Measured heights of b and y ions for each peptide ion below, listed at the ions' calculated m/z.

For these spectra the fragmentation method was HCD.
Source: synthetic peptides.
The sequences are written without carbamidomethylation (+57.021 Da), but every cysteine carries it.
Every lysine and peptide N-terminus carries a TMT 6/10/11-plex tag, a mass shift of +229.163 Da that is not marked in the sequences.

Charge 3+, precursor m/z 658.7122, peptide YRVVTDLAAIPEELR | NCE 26
175.119 9 y(1)
275.171 1 b(2)(2+)
288.203 40 y(2)
322.174 17 y(5)(2+)
374.239 2 b(4)(2+)
378.716 3 y(6)(2+)
417.246 9 y(3)
424.763 1 b(5)(2+)
482.277 100 b(6)(2+)
538.819 14 b(7)(2+)
546.288 1 y(4)
574.337 22 b(8)(2+)
609.856 49 b(9)(2+)
643.341 52 y(5)
666.398 64 b(10)(2+)
714.924 1 b(11)(2+)
756.425 5 y(6)
779.446 6 b(12)(2+)
827.462 6 y(7)
843.967 21 b(13)(2+)
898.499 4 y(8)
900.509 2 b(14)(2+)
1011.583 15 y(9)
1218.704 3 b(9)
1331.788 2 b(10)

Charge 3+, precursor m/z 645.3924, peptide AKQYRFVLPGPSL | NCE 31
132.102 4 y(1)
219.134 5 y(2)
316.187 27 y(3)
373.208 5 y(4)
470.261 42 y(5)
553.348 2 b(5)(2+)
583.345 5 y(6)
676.416 31 b(7)(2+)
732.958 96 b(8)(2+)
781.485 4 b(9)(2+)
809.995 100 b(10)(2+)
902.038 14 b(12)(2+)

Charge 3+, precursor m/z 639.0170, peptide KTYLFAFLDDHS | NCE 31
243.109 24 y(2)
294.218 4 b(1)(2+)
344.742 4 b(2)(2+)
358.136 21 y(3)
426.273 10 b(3)(2+)
473.163 3 y(4)
482.815 18 b(4)(2+)
556.349 21 b(5)(2+)
586.247 4 y(5)
591.868 44 b(6)(2+)
665.402 41 b(7)(2+)
721.944 10 b(8)(2+)
733.315 3 y(6)
779.458 58 b(9)(2+)
804.352 3 y(7)
836.971 100 b(10)(2+)
951.421 3 y(8)

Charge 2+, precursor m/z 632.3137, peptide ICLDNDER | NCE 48
175.119 97 y(1)
304.162 100 y(2)
343.254 24 b(1)
419.188 1 y(3)
503.285 19 b(2)
533.231 8 y(4)
616.369 3 b(3)
731.396 8 b(4)
845.439 1 b(5)
921.373 1 y(7)

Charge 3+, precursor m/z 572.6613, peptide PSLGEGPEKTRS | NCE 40
106.050 3 y(1)
262.151 13 y(2)
360.732 19 y(4)(2+)
363.199 12 y(3)
414.255 46 b(2)
473.780 10 y(6)(2+)
502.290 100 y(7)(2+)
527.339 28 b(3)
584.361 65 b(4)
595.322 16 y(9)(2+)
651.864 12 y(10)(2+)
677.393 19 b(9)(2+)
695.380 10 y(11)(2+)
713.403 74 b(5)
727.916 16 b(10)(2+)
770.425 43 b(6)
996.520 12 b(8)
1003.573 14 y(7)
1189.637 14 y(9)

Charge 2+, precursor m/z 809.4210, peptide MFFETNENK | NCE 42
361.211 100 b(1)
376.276 29 y(1)
490.319 27 y(2)
508.279 65 b(2)
619.361 12 y(3)
655.348 27 b(3)
733.404 11 y(4)
784.390 33 b(4)
834.452 16 y(5)
885.438 9 b(5)
963.494 6 y(6)
999.481 7 b(6)
1128.523 6 b(7)

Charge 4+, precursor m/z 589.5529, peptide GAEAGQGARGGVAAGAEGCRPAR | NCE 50
172.108 3 y(3)(2+)
175.119 91 y(1)
246.156 8 y(2)
250.159 3 y(4)(2+)
287.192 20 b(1)
325.159 7 y(9)(3+)
343.209 83 y(3)
358.229 38 b(2)
358.685 33 y(6)(2+)
458.725 2 y(8)(2+)
487.271 100 b(3)
499.310 1 y(4)
514.278 10 b(9)(2+)
522.754 7 y(10)(2+)
542.788 2 b(10)(2+)
558.308 49 b(4)
571.299 34 b(11)(2+)
615.330 37 b(5)
620.833 35 b(12)(2+)
636.317 4 y(13)(2+)
656.352 43 b(13)(2+)
664.828 11 y(14)(2+)
691.871 13 b(14)(2+)
716.362 6 y(6)
720.381 24 b(15)(2+)
743.389 17 b(6)
755.900 2 b(16)(2+)
800.410 19 b(7)
806.908 1 y(17)(2+)
820.421 3 b(17)(2+)
845.405 3 y(7)
871.447 10 b(8)
973.463 3 y(9)
1044.500 3 y(10)
1055.524 13 b(21)(2+)
1115.537 3 y(11)

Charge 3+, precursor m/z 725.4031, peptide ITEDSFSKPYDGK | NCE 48
343.254 50 b(1)
376.276 17 y(1)
433.297 100 y(2)
444.302 17 b(2)
548.324 16 y(3)
573.345 11 b(3)
683.885 3 b(8)(2+)
688.371 50 b(4)
711.387 8 y(4)
775.404 18 b(5)
808.440 40 y(5)
922.472 7 b(6)
1009.504 5 b(7)